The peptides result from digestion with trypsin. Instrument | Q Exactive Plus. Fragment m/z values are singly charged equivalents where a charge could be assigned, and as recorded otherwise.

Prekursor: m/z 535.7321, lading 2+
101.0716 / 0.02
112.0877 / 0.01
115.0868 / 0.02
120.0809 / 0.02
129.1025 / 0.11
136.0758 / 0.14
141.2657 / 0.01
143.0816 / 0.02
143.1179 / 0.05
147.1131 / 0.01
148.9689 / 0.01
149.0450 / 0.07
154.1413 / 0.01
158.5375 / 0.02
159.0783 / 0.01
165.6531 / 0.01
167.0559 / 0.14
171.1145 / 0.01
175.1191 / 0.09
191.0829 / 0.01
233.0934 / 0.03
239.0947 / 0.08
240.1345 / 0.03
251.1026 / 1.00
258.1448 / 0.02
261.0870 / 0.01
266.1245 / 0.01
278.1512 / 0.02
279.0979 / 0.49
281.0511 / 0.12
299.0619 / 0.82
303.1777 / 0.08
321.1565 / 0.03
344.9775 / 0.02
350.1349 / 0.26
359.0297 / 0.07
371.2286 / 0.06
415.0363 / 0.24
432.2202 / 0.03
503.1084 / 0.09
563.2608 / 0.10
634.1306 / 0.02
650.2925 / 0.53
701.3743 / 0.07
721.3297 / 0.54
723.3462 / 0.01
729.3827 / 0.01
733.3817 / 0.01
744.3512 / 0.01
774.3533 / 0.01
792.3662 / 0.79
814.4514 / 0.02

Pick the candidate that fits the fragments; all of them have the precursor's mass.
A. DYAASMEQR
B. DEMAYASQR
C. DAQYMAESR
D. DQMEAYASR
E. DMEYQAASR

DYAASMEQR, listed as A. Ion matches (b and y): 9 for A, 2 for B, 1 for C, 1 for D and 1 for E.

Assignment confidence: confident, 99%
Ions assigned: immonium Q at 101.07 | immonium R-NH3 at 112.09 | internal AA-CO at 115.09 | immonium Y at 136.08 | internal AA at 143.08 | internal AS at 159.08 | y1 at 175.12 | a2 at 251.10 | b2-H2O at 261.09 | b2 at 279.10 | y2 at 303.18 | b3 at 350.13 | y3 at 432.22 | y4 at 563.26 | y5 at 650.29 | y6 at 721.33 | y7-H2O at 774.35 | y7 at 792.37